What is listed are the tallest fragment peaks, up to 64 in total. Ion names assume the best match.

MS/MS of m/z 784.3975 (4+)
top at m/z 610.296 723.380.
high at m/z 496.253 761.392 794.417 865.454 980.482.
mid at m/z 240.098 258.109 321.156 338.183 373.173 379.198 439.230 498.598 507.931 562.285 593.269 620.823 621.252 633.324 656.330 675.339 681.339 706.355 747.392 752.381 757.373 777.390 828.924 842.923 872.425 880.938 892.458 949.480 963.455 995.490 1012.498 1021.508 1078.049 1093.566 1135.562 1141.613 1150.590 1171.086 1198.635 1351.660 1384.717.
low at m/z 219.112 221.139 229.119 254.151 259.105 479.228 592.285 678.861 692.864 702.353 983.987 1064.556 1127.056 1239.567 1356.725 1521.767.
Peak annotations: [(338.183, "y(2)"), (439.230, "y(3)"), (496.253, "y(4)"), (610.296, "y(5)"), (723.380, "y(6)"), (794.417, "y(7)"), (865.454, "y(8)"), (980.482, "y(9)"), (1093.566, "y(10)"), (1150.590, "y(11)"), (1351.660, "y(13)"), (379.198, "b(4)"), (1141.613, "b(10)"), (1198.635, "b(11)"), (1384.717, "b(12)"), (692.864, "b(12)++"), (1521.767, "b(13)"), (761.392, "b(13)++"), (507.931, "b(13)+++"), (842.923, "b(14)++"), (562.285, "b(14)+++"), (892.458, "b(15)++"), (949.480, "b(16)++"), (633.324, "b(16)+++"), (1021.508, "b(18)++"), (681.339, "b(18)+++"), (1078.049, "b(19)++"), (1135.562, "b(20)++"), (757.373, "b(20)+++"), (1171.086, "b(21)++"), (321.156, "y(2)-NH3"), (479.228, "y(4)-NH3"), (592.285, "y(5)-H2O"), (593.269, "y(5)-NH3"), (706.355, "y(6)-NH3"), (777.390, "y(7)-NH3"), (963.455, "y(9)-NH3"), (752.381, "b(13)-H2O++"), (983.987, "b(17)-H2O++"), (1012.498, "b(18)-H2O++"), (1127.056, "b(20)-NH3++"), (254.151, "a(3)"), (1356.725, "a(12)"), (229.119, "internal-ID"), (240.098, "internal-EQ-H2O"), (258.109, "internal-EQ"), (259.105, "internal-NSG"), (373.173, "internal-SGID")]
Peptide matches:
1) [Gln->pyro-Glu]-QAVPLHREQVGWHYVNSGIDAALNGTYR: 0.99
Mods: cyclisation to pyroglutamate on the N-terminus
Chemical formula: C140H208N42O41
Precursor mass error: +4.0 ppm
Intensity explained: 87%
Bonds covered: 18 of 27
Taxon: Nitrospira moscoviensis
Measured neutral mass: 3133.561 Da

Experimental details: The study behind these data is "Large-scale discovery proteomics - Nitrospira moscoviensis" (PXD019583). The sample is from Nitrospira moscoviensis. Experimental condition: strain: M-1; genome: NZ_CP011801.1; material: cells; medium: NOB mineral salts medium with nitrite; setting: membrane bioreactor, steady state; extract: membrane protein fraction (DDM solubilised). Proteins were proteolysed with trypsin. Instrument: Q Exactive.